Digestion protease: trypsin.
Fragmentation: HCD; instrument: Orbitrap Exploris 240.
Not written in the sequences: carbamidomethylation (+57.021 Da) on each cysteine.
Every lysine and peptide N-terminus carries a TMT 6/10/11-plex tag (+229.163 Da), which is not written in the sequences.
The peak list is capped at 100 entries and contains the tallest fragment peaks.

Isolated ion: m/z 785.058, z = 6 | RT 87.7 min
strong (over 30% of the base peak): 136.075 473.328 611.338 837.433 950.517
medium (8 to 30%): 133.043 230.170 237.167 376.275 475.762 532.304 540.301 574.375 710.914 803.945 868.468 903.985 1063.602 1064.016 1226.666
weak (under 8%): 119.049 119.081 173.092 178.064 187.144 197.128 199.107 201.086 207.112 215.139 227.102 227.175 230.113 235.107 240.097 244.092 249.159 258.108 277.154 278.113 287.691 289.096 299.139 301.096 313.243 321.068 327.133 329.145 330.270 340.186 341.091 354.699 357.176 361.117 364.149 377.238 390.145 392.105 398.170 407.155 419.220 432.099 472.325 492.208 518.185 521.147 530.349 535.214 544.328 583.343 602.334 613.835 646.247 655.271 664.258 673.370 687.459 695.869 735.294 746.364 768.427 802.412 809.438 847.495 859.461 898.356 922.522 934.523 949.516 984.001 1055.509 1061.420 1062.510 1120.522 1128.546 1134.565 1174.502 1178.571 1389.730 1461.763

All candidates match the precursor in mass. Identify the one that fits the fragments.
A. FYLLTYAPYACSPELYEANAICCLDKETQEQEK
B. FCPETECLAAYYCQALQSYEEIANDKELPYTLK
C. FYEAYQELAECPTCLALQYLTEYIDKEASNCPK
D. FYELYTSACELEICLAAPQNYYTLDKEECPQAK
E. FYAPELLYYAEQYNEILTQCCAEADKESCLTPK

Answer: E (FYAPELLYYAEQYNEILTQCCAEADKESCLTPK). Matched b and y ion counts: 3 for A, 2 for B, 5 for C, 3 for D and 24 for E.

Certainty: 0.99
Ion assignments:
  133.04 Imm-C(cam)
  136.08 Imm-Y
  173.09 AE-CO internal
  187.14 LT-CO internal
  197.13 LT-H2O internal
  199.11 TP internal
  201.09 AE internal
  207.11 YA-CO internal
  215.14 LT internal
  227.10 PE internal
  227.18 LL internal
  230.11 TQ internal
  230.17 whole tag
  235.11 YA internal
  237.17 y2++
  240.10 EQ-H2O internal
  244.09 NE internal
  249.16 LY-CO internal
  258.11 EQ internal
  277.15 LY internal
  278.11 YN internal
  287.69 y3++
  289.10 QC internal
  299.14 YY-CO internal
  321.07 CC internal
  327.13 YY internal
  329.15 AEQ internal
  340.19 PEL internal
  357.18 NEI internal
  361.12 CAE internal
  364.15 YAE internal
  376.28 y1
  377.24 b1
  390.15 TQC internal
  392.11 CCA internal
  398.17 YYA internal
  407.16 YNE internal
  473.33 y2
  492.21 YAEQ internal
  521.15 CCAE internal
  535.21 EQYN internal
  540.30 b2
  544.33 ADK internal
  574.38 y3
  583.34 a3
  602.33 DKE internal
  611.34 b3
  673.37 EADK internal
  687.46 y4
  710.91 y8++
  768.43 y9++
  803.95 y10++
  809.44 a5
  837.43 b5
  847.50 y5
  859.46 y11-H2O++
  868.47 y11++
  903.99 y12++
  922.52 a6
  934.52 y6
  950.52 b6
  984.00 y13++
  1055.51 y14-NH3++
  1063.60 b7
  1064.02 y14++
  1178.57 y16++
  1226.67 b8
  1389.73 b9